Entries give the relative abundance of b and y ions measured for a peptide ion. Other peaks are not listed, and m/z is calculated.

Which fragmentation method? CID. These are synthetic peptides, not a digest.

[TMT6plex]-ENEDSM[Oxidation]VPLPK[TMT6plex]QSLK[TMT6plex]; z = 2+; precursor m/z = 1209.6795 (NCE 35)
```text
376.2757 4% (y1);
576.3918 4% (y3);
602.2983 9% (b3);
684.9526 9% (y8 2+);
704.4504 4% (y4);
717.3253 65% (b4);
804.3573 4% (b5);
851.5205 22% (y11 2+);
909.0340 4% (y12 2+);
951.3927 17% (b6);
1030.5768 9% (y14 2+);
1050.4611 39% (b7);
1147.5139 9% (b8);
1158.7611 74% (y6);
1260.5979 30% (b9);
1368.8979 100% (y8);
1467.9663 13% (y9);
1702.0337 39% (y11)
```

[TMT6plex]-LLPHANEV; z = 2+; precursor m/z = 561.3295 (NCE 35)
```text
343.2543 3% (b1);
345.7286 9% (b4 2+);
361.1718 2% (y3);
381.2472 8% (b5 2+);
390.2060 1% (y7 2+);
432.2089 2% (y4);
438.2687 32% (b6 2+);
456.3383 15% (b2);
502.7899 100% (b7 2+);
666.3206 8% (y6);
690.4500 15% (b4);
761.4871 10% (b5)
```

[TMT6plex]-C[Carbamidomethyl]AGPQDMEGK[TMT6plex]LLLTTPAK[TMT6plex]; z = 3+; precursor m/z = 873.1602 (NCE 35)
```text
376.2757 33% (y1);
544.3656 56% (y3);
645.4133 67% (y4);
746.4610 44% (y5);
750.4999 33% (y10 2+);
766.8837 56% (b10 2+);
815.0212 22% (y11 2+);
823.4257 100% (b11 2+);
858.3977 89% (b6);
859.5450 56% (y6);
880.5414 44% (y12 2+);
936.5098 67% (b13 2+);
938.0549 22% (y13 2+);
972.6291 22% (y7);
987.0336 22% (b14 2+);
989.4382 11% (b7);
1037.5575 22% (b15 2+);
1050.6106 11% (y15 2+);
1079.1213 22% (y16 2+);
1085.7131 11% (y8);
1114.6399 22% (y17 2+);
1118.4808 11% (b8)
```

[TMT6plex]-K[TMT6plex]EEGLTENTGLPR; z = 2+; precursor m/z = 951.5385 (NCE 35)
```text
272.1717 4% (y2);
385.2558 4% (y3);
442.2773 10% (y4);
543.3250 10% (y5);
558.8369 3% (b6 2+);
587.4281 54% (b1);
623.3582 15% (b7 2+);
657.3679 86% (y6);
658.3281 32% (y12 2+);
680.3796 21% (b8 2+);
716.4707 66% (b2);
730.9035 22% (b9 2+);
759.4142 65% (b10 2+);
786.4105 16% (y7);
815.9562 80% (b11 2+);
845.5133 86% (b3);
864.4826 29% (b12 2+);
887.4581 33% (y8);
902.5347 21% (b4);
1000.5422 7% (y9);
1015.6188 25% (b5);
1057.5636 100% (y10);
1116.6665 11% (b6);
1186.6062 56% (y11);
1245.7091 61% (b7);
1315.6488 61% (y12);
1359.7521 17% (b8);
1460.7997 9% (b9);
1517.8212 18% (b10);
1630.9053 48% (b11);
1727.9580 27% (b12)
```

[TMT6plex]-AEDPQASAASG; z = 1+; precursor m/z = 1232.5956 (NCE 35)
```text
430.2499 9% (b2);
545.2769 100% (b3);
688.3260 9% (y8);
770.3882 10% (b5);
841.4253 7% (b6);
928.4573 9% (b7);
999.4944 8% (b8);
1070.5316 6% (b9);
1157.5636 3% (b10)
```

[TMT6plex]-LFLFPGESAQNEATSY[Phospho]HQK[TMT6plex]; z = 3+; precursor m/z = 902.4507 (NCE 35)
```text
321.2003 5% (y3 2+);
343.2543 11% (b1);
376.2757 43% (y1);
442.7151 7% (y4 2+);
486.2311 27% (y5 2+);
490.3227 17% (b2);
504.3343 13% (y2);
536.7549 16% (y6 2+);
572.2735 18% (y7 2+);
603.4067 24% (b3);
636.7948 4% (y8 2+);
641.3932 18% (y3);
693.8162 11% (y9 2+);
750.4752 72% (b4);
757.8455 12% (y10 2+);
793.3641 11% (y11 2+);
836.8801 23% (y12 2+);
847.5280 15% (b5);
884.4229 100% (y4);
929.9121 19% (y14 2+);
971.4549 26% (y5);
978.4385 42% (y15 2+);
1033.5920 23% (b7);
1051.9728 13% (y16 2+);
1072.5026 38% (y6);
1101.5089 6% (b17 2+);
1108.5148 9% (y17 2+);
1120.6240 10% (b8);
1143.5397 14% (y7);
1165.5382 18% (b18 2+);
1182.0490 10% (y18 2+);
1191.6611 15% (b9);
1272.5823 1% (y8);
1319.7197 13% (b10);
1386.6252 4% (y9);
1433.7626 2% (b11);
1562.8052 8% (b12);
1585.7209 2% (y11);
1633.8423 4% (b13);
1734.8900 3% (b14);
1821.9220 2% (b15)
```